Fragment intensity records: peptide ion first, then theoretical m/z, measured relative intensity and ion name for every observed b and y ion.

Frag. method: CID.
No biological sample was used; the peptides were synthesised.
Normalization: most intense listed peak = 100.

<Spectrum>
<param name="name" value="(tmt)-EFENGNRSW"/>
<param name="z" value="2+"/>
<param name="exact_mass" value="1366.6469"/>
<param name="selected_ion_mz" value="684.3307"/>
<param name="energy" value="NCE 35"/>
<MZ>205.097 292.129 359.213 431.694 448.230 505.228 506.281 538.770 562.273 582.286 619.295 635.324 733.338 749.367 806.388 862.380 920.431 1009.449</MZ>
<rel>2 7 35 7 4 2 22 100 20 67 15 67 57 20 20 17 17 46</rel>
<ion>"y1+" "y2+" "b1+" "y7++" "y3+" "y8++" "b2+" "b7++" "y4+" "b8++" "y5+" "b3+" "y6+" "b4+" "b5+" "y7+" "b6+" "y8+"</ion>
</Spectrum>

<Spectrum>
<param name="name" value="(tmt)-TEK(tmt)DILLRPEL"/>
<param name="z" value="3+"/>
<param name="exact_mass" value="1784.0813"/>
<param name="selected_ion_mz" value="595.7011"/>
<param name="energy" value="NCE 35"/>
<MZ>358.197 409.263 460.260 466.776 514.298 523.318 579.860 627.382 636.402 663.421 714.453 727.943 740.466 817.518 853.551</MZ>
<rel>9 6 6 100 6 30 33 9 27 15 12 9 15 9 42</rel>
<ion>"y3+" "b3++" "b2+" "b4++" "y4+" "b5++" "b6++" "y5+" "b7++" "y9++" "b8++" "y10++" "y6+" "b3+" "y7+"</ion>
</Spectrum>

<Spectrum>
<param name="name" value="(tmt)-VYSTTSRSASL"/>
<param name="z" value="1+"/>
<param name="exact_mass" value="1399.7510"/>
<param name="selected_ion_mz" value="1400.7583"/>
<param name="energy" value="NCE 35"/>
<MZ>492.302 533.304 579.334 620.336 680.382 721.384 781.429 822.432 868.461 909.464 1024.562 1072.527 1111.594 1182.632 1269.664</MZ>
<rel>29 6 27 12 31 11 43 14 29 17 80 15 25 27 100</rel>
<ion>"b2+" "y5+" "b3+" "y6+" "b4+" "y7+" "b5+" "y8+" "b6+" "y9+" "b7+" "y10+" "b8+" "b9+" "b10+"</ion>
</Spectrum>

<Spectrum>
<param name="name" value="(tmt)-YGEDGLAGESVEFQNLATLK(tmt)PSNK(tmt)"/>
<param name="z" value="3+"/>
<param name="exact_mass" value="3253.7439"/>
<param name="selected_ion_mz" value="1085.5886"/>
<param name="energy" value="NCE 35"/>
<MZ>376.276 393.234 450.255 490.319 516.334 572.876 577.351 579.298 623.400 658.919 674.403 694.325 715.461 751.346 772.482 836.512 864.430 910.046 935.467 974.567 992.489 1024.101 1031.661 1067.617 1121.531 1132.139 1144.745 1160.649 1196.168 1208.563 1245.793 1252.710 1281.221 1291.181 1307.632 1316.830 1338.734 1339.708 1383.224 1429.914 1431.766 1436.674 1543.957 1583.743 1672.016 1711.801 1825.844 1938.928</MZ>
<rel>4 4 1 3 5 2 3 6 8 5 76 42 4 5 3 9 15 12 17 7 5 3 28 7 13 1 9 11 11 5 16 2 51 100 8 17 9 4 2 5 9 15 4 5 1 3 2 2</rel>
<ion>"y1+" "b1+" "b2+" "y2+" "y5++" "y6++" "y3+" "b3+" "y7++" "y8++" "y4+" "b4+" "y9++" "b5+" "y10++" "y11++" "b6+" "y12++" "b7+" "y13++" "b8+" "y14++" "y5+" "y15++" "b9+" "y16++" "y6+" "y17++" "y18++" "b10+" "y7+" "y19++" "y20++" "b20++" "b11+" "y8+" "y21++" "b21++" "b22++" "y9+" "y23++" "b12+" "y10+" "b13+" "y11+" "b14+" "b15+" "b16+"</ion>
</Spectrum>

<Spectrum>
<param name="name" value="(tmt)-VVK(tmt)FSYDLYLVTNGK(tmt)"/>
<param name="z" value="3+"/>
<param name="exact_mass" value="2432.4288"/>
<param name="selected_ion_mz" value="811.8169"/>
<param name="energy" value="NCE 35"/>
<MZ>329.239 376.276 393.286 433.297 466.820 510.336 512.305 547.340 568.847 591.868 626.361 648.388 649.381 705.924 707.893 747.456 751.409 785.565 787.455 843.997 860.540 893.531 932.633 944.055 1001.077 1003.572 1019.665 1023.604 1029.587 1053.106 1136.688 1182.729 1251.715 1297.756 1410.840 1573.903</MZ>
<rel>3 14 2 17 1 4 2 25 1 5 3 59 83 45 3 42 4 12 100 72 23 85 1 17 12 3 1 11 14 5 14 1 2 2 2 3</rel>
<ion>"b1+" "y1+" "b3++" "y2+" "b4++" "b5++" "y7++" "y3+" "y8++" "b6++" "y9++" "y4+" "b7++" "b8++" "y10++" "y5+" "y11++" "b3+" "b9++" "b10++" "y6+" "b11++" "b4+" "b12++" "b13++" "y13++" "b5+" "y7+" "b14++" "y14++" "y8+" "b6+" "y9+" "b7+" "b8+" "b9+"</ion>
</Spectrum>

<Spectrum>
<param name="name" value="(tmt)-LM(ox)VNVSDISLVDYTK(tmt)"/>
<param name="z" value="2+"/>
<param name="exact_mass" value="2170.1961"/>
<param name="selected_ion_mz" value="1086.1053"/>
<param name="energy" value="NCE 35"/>
<MZ>343.254 376.276 589.358 640.387 641.858 755.414 802.469 854.482 889.501 914.982 967.566 1004.528 1054.598 1117.612 1167.682 1282.709 1369.741 1416.797 1468.810 1531.824 1582.853 1795.935</MZ>
<rel>1 3 1 8 2 3 3 2 1 1 2 5 100 1 5 2 3 1 2 4 2 2</rel>
<ion>"b1+" "y1+" "b3+" "y3+" "y9++" "y4+" "b5+" "y5+" "b6+" "y14++" "y6+" "b7+" "y7+" "b8+" "y8+" "y9+" "y10+" "b11+" "y11+" "b12+" "y12+" "b14+"</ion>
</Spectrum>

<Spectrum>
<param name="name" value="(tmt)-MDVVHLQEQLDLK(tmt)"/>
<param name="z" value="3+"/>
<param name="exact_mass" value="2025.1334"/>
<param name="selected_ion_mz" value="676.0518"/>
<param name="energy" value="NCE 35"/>
<MZ>245.184 359.239 361.211 376.276 406.220 462.762 476.238 489.360 526.792 551.819 575.306 591.313 604.387 608.361 655.342 711.884 717.471 769.398 775.959 811.433 825.940 845.529 924.517 974.572 1052.576 1102.631 1181.619 1215.715 1309.677</MZ>
<rel>1 7 3 35 70 27 29 63 45 2 53 52 77 5 88 54 100 90 13 41 25 30 20 36 3 14 2 4 2</rel>
<ion>"y2++" "y4++" "b1+" "y1+" "b5++" "b6++" "b2+" "y2+" "b7++" "y7++" "b3+" "b8++" "y3+" "y8++" "b9++" "b10++" "y4+" "b11++" "y11++" "b5+" "b12++" "y5+" "b6+" "y6+" "b7+" "y7+" "b8+" "y8+" "b9+"</ion>
</Spectrum>

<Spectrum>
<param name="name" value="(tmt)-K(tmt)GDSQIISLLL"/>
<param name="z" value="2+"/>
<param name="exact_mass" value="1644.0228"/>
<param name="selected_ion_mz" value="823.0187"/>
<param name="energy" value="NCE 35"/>
<MZ>487.787 544.329 587.428 600.871 644.450 700.929 757.471 759.477 974.567 1087.651 1200.735 1287.767</MZ>
<rel>14 30 3 38 79 81 100 17 3 6 6 2</rel>
<ion>"b5++" "b6++" "b1+" "b7++" "b2+" "b9++" "b10++" "b3+" "b5+" "b6+" "b7+" "b8+"</ion>
</Spectrum>